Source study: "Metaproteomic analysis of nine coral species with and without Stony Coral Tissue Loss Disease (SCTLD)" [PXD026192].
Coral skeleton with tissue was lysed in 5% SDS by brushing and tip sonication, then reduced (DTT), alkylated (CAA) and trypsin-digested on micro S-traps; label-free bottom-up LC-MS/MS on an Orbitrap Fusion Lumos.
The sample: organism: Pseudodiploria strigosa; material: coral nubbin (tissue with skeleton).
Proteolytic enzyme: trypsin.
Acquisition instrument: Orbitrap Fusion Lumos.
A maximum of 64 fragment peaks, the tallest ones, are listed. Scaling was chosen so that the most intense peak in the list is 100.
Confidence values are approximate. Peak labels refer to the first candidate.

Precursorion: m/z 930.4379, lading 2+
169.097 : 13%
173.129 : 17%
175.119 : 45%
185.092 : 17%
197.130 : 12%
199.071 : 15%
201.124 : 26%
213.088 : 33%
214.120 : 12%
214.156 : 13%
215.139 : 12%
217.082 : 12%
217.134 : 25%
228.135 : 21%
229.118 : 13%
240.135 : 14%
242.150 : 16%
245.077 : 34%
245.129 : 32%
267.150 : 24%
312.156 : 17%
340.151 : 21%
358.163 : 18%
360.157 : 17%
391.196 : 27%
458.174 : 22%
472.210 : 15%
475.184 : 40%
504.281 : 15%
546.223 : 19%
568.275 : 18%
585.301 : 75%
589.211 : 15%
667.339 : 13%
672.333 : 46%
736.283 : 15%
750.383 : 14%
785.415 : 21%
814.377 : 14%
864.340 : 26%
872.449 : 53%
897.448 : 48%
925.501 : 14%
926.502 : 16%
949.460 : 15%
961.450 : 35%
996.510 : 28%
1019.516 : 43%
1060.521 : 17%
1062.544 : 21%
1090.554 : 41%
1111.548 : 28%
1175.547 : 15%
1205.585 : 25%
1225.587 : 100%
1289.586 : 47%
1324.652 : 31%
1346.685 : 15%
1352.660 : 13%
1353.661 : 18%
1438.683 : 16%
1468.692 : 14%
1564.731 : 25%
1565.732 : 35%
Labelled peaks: 175.119 (y1 +R), 391.196 (y3 +SE), 504.281 (y4 +L), 667.339 (y5 +Y), 814.377 (y6 +M(ox)), 961.450 (y7 +F), 1060.521 (y8 +V), 1175.547 (y9 +D), 1289.586 (y10 +N), 245.077 (b2 +ED), 358.163 (b3 +L), 472.210 (b4 +N), 750.383 (y6-64), 897.448 (y7-64), 1111.548 (y9-64), 1225.587 (y10-64), 1324.652 (y11-64), 340.151 (b3-18), 217.082 (a2), 458.174 (int. FM(ox)Y)
Potential peptides:
1. EDLNVNDVFM(ox)YLSER: 90%
Elemental formula: C80H122N20O29S
Mass error: +11.0 ppm
Bonds covered: 12 of 14
Precursor neutral mass: 1858.861 Da
Residues the ladder does not order: E1-D2, S13-E14